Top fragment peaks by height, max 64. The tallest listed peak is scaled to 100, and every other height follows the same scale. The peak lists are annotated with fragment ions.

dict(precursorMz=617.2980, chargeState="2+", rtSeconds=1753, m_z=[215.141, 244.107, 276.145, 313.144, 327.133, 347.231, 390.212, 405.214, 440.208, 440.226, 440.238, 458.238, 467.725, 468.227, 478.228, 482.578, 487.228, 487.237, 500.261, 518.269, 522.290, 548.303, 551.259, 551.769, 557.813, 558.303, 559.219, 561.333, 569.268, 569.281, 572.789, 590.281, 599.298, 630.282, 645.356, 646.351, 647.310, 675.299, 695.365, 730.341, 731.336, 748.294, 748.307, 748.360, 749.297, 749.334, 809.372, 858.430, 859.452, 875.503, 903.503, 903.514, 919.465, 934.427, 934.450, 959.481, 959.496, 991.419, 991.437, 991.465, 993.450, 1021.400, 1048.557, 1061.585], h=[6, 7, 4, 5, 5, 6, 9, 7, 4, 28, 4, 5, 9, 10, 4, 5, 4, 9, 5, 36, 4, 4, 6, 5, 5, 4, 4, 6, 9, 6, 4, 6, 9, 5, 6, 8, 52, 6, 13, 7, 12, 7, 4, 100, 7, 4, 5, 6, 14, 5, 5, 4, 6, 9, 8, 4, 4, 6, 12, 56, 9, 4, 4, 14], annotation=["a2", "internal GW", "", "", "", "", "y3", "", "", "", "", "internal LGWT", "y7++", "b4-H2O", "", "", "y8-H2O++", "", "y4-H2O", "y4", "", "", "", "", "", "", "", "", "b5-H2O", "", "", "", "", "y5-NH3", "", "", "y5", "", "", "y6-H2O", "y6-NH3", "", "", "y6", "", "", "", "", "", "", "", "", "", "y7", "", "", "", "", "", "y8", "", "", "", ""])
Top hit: ELGWTEQSQR
Posterior probability: 0.99
Modified residues: none
Calculated monoisotopic mass: 1232.5786 Da
Share of listed intensity explained: 52%
Backbone bonds with an ion: 6 of 9
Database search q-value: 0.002
Precursor neutral mass: 1232.581 Da
Residues the ladder does not order: E1-L2, S8-R10

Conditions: Material from Candidatus Lokiarchaeum ossiferum was analysed. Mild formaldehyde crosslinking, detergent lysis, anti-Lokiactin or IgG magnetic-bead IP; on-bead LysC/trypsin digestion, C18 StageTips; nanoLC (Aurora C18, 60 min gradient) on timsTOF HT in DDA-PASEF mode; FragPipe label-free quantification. Experimental condition: material: formaldehyde-crosslinked cell lysate; treatment: IgG beads (control); extract: immunoprecipitation, on-bead digest. Digestion was done with trypsin. Spectrometer: timsTOF HT.